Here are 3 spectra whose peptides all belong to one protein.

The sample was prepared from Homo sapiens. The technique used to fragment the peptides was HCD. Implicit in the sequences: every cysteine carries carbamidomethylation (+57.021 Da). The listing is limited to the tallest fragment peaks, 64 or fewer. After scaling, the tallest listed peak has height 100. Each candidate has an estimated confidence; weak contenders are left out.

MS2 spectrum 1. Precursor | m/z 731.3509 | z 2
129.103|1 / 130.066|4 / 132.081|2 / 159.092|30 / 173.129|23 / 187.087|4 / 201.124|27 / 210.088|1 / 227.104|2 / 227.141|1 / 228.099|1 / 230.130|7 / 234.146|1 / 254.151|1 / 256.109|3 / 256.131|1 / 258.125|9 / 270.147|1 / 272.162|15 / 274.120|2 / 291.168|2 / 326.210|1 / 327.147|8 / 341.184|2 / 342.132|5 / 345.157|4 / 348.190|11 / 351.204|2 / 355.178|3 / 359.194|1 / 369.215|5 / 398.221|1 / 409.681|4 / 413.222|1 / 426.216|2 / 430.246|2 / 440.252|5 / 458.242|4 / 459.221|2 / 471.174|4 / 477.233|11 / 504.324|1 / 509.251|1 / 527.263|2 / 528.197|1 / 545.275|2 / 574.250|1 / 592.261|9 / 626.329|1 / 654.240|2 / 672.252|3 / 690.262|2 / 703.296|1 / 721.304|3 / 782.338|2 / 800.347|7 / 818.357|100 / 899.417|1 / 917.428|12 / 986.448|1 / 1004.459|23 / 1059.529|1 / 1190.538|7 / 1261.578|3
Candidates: {"SLAWSVPEDEGGSK": "99%"}
Ions assigned: 818.357 [y(8)]; 159.092 [immonium W]; 201.124 [b(2)]; 1004.459 [y(10)]; 173.129 [a(2)]; 272.162 [b(3)]; 917.428 [y(9)]; 477.233 [y(5)]; 348.190 [y(4)]; 592.261 [y(6)]; 258.125 [internal-AW]; 327.147 [internal-AWS-H2O]; 230.130 [internal-AW-CO]; 800.347 [y(8)-H2O]; 1190.538 [y(11)]; 342.132 [internal-PED]; 345.157 [internal-AWS]; 458.242 [b(4)]; 409.681 [y(8) 2+]; 471.174 [internal-PEDE]; 256.109 [internal-WS-H2O]; 721.304 [y(7)]; 1261.578 [y(12)]; 459.221 [y(9) 2+]; 274.120 [internal-WS]; 430.246 [a(4)]; 227.104 [internal-PE]; 291.168 [y(3)]; 527.263 [b(5)-H2O]; 545.275 [b(5)]; 528.197 [internal-PEDEG]; 986.448 [y(10)-H2O]; 899.417 [y(9)-H2O]; 129.103 [y(1)-H2O]; 234.146 [y(2)]; 626.329 [b(6)-H2O]; 254.151 [b(3)-H2O]; 703.296 [y(7)-H2O]; 574.250 [y(6)-H2O]

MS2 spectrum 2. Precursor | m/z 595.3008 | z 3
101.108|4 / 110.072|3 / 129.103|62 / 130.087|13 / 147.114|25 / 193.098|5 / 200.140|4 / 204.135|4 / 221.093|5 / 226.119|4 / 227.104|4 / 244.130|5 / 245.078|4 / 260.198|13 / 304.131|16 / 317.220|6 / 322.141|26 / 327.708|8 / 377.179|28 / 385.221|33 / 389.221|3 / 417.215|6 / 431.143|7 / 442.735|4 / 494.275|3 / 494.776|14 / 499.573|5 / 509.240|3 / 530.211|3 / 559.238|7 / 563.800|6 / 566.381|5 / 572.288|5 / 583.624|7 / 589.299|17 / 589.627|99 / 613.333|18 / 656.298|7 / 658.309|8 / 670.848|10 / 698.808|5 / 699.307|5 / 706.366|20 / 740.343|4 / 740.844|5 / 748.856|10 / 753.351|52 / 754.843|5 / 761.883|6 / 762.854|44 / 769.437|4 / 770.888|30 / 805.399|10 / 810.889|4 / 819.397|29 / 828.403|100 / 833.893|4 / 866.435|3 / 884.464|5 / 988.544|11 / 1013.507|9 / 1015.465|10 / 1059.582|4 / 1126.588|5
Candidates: {"KDEADVLEDDRTHIK": "99%"}
Ions assigned: 828.403 [y(14) 2+]; 589.627 [precursor-NH3 3+]; 129.103 [y(1)-H2O]; 762.854 [b(13) 2+]; 385.221 [y(6) 2+]; 770.888 [y(13) 2+]; 819.397 [b(14) 2+]; 147.114 [y(1)]; 706.366 [y(12) 2+]; 613.333 [y(10) 2+]; 589.299 [precursor-H2O 3+]; 260.198 [y(2)]; 130.087 [y(1)-NH3]; 1015.465 [b(9)]; 670.848 [y(11) 2+]; 1013.507 [y(8)]; 658.309 [b(6)]; 327.708 [y(5) 2+]; 559.238 [b(5)]; 431.143 [internal-DEAD]; 761.883 [y(13)-H2O 2+]; 563.800 [y(9) 2+]; 884.464 [y(7)]; 244.130 [b(2)]; 1126.588 [y(9)]; 227.104 [b(2)-NH3]; 226.119 [b(2)-H2O]; 769.437 [y(6)]; 810.889 [b(14)-NH3 2+]; 101.108 [a(1)]; 442.735 [y(7) 2+]; 245.078 [internal-DE]; 110.072 [immonium H]

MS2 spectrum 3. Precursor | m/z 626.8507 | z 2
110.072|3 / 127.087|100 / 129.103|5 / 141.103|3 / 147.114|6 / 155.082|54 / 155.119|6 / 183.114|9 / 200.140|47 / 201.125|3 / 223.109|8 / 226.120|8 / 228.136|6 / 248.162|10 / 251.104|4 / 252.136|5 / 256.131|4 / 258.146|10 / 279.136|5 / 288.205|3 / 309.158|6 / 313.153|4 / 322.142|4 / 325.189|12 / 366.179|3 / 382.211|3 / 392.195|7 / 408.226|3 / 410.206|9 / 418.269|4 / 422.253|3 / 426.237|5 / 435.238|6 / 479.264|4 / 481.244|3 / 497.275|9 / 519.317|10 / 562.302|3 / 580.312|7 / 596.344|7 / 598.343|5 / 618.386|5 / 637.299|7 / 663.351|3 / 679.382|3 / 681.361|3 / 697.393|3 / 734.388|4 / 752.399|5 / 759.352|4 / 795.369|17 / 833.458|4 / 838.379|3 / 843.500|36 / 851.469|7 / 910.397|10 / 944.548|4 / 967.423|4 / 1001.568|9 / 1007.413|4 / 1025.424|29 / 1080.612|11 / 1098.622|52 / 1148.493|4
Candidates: {"GPPGTPQVTAVTK": "99%"}
Ions assigned: 127.087 [a(2)]; 155.082 [b(2)]; 1098.622 [y(11)]; 200.140 [internal-QV-CO]; 843.500 [y(8)]; 325.189 [internal-PQV]; 1080.612 [y(11)-H2O]; 248.162 [y(2)]; 519.317 [y(5)]; 1001.568 [y(10)]; 410.206 [b(5)]; 497.275 [internal-PQVTA]; 183.114 [internal-VT-H2O]; 226.120 [internal-PQ]; 596.344 [internal-PQVTAV]; 580.312 [internal-PGTPQV]; 392.195 [b(5)-H2O]; 147.114 [y(1)]; 228.136 [internal-QV]; 309.158 [b(4)]; 598.343 [y(12) 2+]; 129.103 [y(1)-H2O]; 252.136 [b(3)]; 618.386 [y(6)]; 426.237 [internal-TPQV]; 734.388 [b(8)]; 418.269 [y(4)]; 256.131 [internal-PGT]; 944.548 [y(9)]; 382.211 [a(5)]; 422.253 [y(8) 2+]; 481.244 [internal-PGTPQ]; 201.125 [internal-VT]

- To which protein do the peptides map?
  Titin (TTN, Q8WZ42).